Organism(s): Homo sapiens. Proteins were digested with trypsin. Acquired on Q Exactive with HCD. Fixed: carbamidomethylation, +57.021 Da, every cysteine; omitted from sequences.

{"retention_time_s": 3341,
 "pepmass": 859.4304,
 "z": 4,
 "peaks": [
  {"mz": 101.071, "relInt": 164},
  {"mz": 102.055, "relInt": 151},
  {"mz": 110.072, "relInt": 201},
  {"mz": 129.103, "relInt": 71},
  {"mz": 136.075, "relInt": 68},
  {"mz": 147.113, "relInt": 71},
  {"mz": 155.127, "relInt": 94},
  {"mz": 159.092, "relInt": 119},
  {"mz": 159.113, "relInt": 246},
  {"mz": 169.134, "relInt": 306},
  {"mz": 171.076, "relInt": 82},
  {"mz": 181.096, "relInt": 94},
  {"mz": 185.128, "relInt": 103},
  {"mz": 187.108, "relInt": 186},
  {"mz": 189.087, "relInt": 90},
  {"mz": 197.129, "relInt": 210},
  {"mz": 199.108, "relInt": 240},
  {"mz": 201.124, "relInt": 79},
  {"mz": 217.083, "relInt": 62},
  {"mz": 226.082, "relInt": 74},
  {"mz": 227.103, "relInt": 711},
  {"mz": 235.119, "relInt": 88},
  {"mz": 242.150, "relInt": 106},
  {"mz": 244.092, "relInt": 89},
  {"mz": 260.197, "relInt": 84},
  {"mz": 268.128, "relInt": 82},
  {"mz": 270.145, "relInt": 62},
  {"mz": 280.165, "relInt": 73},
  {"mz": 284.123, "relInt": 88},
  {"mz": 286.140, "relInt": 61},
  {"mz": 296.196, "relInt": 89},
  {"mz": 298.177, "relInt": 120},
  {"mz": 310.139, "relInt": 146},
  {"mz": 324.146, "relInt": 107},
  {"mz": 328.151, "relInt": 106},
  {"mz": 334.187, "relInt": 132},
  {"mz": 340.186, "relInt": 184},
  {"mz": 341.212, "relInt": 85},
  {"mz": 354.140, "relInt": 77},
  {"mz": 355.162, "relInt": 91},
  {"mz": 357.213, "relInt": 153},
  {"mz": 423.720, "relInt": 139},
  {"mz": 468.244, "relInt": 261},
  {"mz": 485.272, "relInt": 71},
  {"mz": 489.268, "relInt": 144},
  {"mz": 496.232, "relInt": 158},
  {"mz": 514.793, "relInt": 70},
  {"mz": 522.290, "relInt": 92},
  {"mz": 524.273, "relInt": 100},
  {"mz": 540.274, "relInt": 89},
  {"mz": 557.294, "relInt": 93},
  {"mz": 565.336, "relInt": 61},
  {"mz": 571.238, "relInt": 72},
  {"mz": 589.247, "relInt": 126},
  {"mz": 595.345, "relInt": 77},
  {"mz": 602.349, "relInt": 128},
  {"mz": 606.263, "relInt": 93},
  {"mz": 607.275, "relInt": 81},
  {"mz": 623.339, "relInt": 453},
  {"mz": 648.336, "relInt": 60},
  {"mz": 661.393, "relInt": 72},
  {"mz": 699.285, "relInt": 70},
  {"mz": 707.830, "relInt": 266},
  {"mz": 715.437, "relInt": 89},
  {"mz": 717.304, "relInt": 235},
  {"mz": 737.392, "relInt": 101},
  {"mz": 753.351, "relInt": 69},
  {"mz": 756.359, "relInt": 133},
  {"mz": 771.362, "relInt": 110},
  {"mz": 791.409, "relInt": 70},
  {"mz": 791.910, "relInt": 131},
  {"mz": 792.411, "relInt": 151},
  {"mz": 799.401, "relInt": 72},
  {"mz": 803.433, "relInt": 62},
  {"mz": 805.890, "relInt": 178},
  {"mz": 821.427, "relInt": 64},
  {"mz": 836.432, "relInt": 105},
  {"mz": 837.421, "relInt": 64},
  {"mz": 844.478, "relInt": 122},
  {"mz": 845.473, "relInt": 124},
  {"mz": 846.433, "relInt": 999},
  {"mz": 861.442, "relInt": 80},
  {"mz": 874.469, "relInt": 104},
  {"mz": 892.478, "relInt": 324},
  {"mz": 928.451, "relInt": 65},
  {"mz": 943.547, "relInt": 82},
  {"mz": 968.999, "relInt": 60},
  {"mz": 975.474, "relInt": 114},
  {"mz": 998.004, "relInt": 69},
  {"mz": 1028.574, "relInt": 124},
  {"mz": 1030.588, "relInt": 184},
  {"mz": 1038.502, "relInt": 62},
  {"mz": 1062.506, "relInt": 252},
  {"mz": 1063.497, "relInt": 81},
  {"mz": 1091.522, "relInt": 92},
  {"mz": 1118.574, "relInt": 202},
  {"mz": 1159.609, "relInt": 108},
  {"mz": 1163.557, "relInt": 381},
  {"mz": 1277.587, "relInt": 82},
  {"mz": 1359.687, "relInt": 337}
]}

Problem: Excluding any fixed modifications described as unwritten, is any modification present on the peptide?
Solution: Yes, record a heavy SILAC label on R32.

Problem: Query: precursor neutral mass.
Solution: (m/z − 1.00728) × 4 = 3433.692 Da.

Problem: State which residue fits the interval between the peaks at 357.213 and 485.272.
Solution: Observed difference: 128.059. Matching residue: glutamine (Q). Residue mass: 128.059.

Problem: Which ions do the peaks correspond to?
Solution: 185.13 -> y1 +R[Label:13C(6)15N(4)] | 357.21 -> y3 +AT | 485.27 -> y4 +Q | 648.34 -> y5 +Y | 846.43 -> y7 +PT | 423.72 -> y7^2+ | 975.47 -> y8 +E | 1062.51 -> y9 +S | 1163.56 -> y10 +T | 1359.69 -> y12 +PV | 1038.50 -> y19^2+ | 199.11 -> b2 +TP | 328.15 -> b3 +E | 524.27 -> b5 +PV | 623.34 -> b6 +V | 821.43 -> b8 +PT | 892.48 -> b9 +A | 1118.57 -> b11 +PE | 340.19 -> y3-NH3 | 468.24 -> y4-NH3 | 181.10 -> b2-H2O | 310.14 -> b3-H2O | 803.43 -> b8-H2O | 874.47 -> b9-H2O | 595.35 -> a6 | 268.13 -> int(PST-H2O) | 270.15 -> int(PTA) | 280.17 -> int(VPT-H2O) | 286.14 -> int(PST) | 296.20 -> int(PVV) | 298.18 -> int(VPT) | 522.29 -> int(PEPVV) | 565.34 -> int(PVVPTA) | 589.25 -> int(PSTSTD) | 101.07 -> imm Q | 102.06 -> imm E | 136.08 -> imm Y

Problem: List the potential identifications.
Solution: TPEPVVPTAPELQPSTSTDQPVTSEPTYQATR[Label:13C(6)15N(4)], probability 99%